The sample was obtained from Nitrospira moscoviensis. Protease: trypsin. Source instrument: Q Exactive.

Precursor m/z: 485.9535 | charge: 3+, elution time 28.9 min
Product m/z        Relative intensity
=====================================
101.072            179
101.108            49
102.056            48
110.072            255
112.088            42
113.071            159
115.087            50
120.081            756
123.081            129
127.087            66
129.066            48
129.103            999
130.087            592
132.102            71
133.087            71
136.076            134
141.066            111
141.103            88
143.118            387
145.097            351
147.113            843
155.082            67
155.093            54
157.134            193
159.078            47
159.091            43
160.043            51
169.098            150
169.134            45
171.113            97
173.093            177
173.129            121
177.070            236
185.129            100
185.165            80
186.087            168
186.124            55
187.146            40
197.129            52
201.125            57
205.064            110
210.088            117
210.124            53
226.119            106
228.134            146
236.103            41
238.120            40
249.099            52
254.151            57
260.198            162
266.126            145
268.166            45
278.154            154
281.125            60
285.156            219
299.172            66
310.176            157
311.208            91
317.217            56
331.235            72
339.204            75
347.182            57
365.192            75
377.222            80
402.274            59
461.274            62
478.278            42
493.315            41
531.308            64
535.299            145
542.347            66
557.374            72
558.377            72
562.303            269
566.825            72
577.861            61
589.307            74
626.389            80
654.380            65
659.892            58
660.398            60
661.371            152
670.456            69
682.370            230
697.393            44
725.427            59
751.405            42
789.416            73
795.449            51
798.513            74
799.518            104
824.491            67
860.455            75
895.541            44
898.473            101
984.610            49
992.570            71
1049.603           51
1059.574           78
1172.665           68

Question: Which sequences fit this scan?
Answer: M[Oxidation]GPAVVDRVIAALK
Certainty: 0.99
Competing matches: -

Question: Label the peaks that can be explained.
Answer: 101.108: imm K; 112.088: imm R-NH3; 129.103: y1-H2O; 130.087: y1-NH3; 141.066: b2-CH4SO; 147.113: y1; 177.070: a2; 205.064: b2; 238.120: b3-CH4SO; 260.198: y2; 331.235: y3; 402.274: y4; 542.347: y10++; 577.861: y11++; 626.389: y12++; 984.610: y9

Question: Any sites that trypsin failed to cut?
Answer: 1 skipped, after R8.